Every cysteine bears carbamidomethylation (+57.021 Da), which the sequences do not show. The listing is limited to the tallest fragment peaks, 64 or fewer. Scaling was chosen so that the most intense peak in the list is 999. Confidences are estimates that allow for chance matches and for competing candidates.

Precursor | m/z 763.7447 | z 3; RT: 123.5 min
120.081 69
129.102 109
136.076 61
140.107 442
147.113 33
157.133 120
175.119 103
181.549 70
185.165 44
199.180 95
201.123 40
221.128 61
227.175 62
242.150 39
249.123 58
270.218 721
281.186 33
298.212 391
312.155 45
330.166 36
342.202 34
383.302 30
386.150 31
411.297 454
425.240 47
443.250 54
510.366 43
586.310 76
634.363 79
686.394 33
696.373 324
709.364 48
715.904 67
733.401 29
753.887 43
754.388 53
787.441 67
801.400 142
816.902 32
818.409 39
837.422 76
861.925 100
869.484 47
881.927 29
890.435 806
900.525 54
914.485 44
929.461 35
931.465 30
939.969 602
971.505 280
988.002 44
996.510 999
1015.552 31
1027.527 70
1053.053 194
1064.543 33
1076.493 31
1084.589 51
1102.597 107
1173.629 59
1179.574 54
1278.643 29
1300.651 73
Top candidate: K[Propionyl]LLVGSEDYGRDLTGVQNLR, 0.90
PTMs: propionylation on K1 | Formula: C99H165N29O33 | Calculated monoisotopic mass: 2288.2125 Da | Mass error: -0.1 ppm | Explained intensity: 69% | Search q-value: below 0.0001 | From protein: Spectrin alpha chain, non-erythrocytic 1 (SPTAN1, Q13813) | Residues: 1784-1803 | Taxon: Homo sapiens | Precursor neutral mass: 2288.212 Da | Order not shown by the fragments: Y9-R11, G15-L19
Identified fragments: 175.12 is y1, 686.39 is y6, 787.44 is y7, 900.53 is y8, 1015.55 is y9, 696.37 is y12++, 753.89 is y13++, 818.41 is y14++, 861.93 is y15++, 890.44 is y16++, 939.97 is y17++, 996.51 is y18++, 1053.05 is y19++, 298.21 is b2, 411.30 is b3, 510.37 is b4, 881.93 is y16-NH3++, 931.47 is y17-NH3++, 988.00 is y18-NH3++, 281.19 is b2-NH3, 157.13 is a1, 270.22 is a2, 383.30 is a3, 199.18 is int LL-CO, 227.18 is int LL, 312.16 is int DLT-H2O, 330.17 is int DLT, 136.08 is immonium Y, 754.39 is y13++ isotope

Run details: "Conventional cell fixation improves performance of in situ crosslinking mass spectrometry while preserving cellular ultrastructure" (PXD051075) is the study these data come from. Organisms in this study: Escherichia coli and Homo sapiens. Digestion enzyme: trypsin. The instrument in this experiment was Orbitrap Eclipse; ions were fragmented by HCD.